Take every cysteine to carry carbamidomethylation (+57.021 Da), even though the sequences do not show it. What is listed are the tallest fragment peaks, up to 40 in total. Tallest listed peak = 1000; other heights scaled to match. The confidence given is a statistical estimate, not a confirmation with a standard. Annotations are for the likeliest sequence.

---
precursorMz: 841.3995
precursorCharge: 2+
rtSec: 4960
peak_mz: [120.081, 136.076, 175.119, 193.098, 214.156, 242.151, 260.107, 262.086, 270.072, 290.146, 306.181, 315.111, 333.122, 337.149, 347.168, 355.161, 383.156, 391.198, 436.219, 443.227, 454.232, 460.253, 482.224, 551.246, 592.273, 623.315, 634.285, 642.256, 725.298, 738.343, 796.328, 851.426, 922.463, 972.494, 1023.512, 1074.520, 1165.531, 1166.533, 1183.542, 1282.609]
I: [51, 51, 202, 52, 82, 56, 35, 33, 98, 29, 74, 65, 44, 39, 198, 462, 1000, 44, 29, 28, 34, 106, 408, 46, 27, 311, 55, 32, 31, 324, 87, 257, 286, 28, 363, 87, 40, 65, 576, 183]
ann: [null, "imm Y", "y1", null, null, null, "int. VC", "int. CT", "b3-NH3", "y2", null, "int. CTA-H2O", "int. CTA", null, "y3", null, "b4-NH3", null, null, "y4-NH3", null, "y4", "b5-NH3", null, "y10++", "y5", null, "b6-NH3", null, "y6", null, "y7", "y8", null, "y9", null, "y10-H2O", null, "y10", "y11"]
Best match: GNDIVCTAIDYLGDR
Match confidence: confident
PTMs: only the fixed ones
Chemical formula: C70H112N20O26S
Theoretical neutral mass: 1680.7777 Da
Mass error: +4.0 ppm
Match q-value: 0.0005
Taxon: Verticillium dahliae
Residues the ladder does not order: G1-I4

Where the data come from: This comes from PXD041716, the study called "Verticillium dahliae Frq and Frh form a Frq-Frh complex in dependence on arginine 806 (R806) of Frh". The sample was prepared from Verticillium dahliae JR2. Recorded for this sample: strain: JR2; material: mycelium; medium: simulated xylem medium (liquid); time: 2 days. Digestion of the proteins employed trypsin. Instrument: Q Exactive HF, HCD.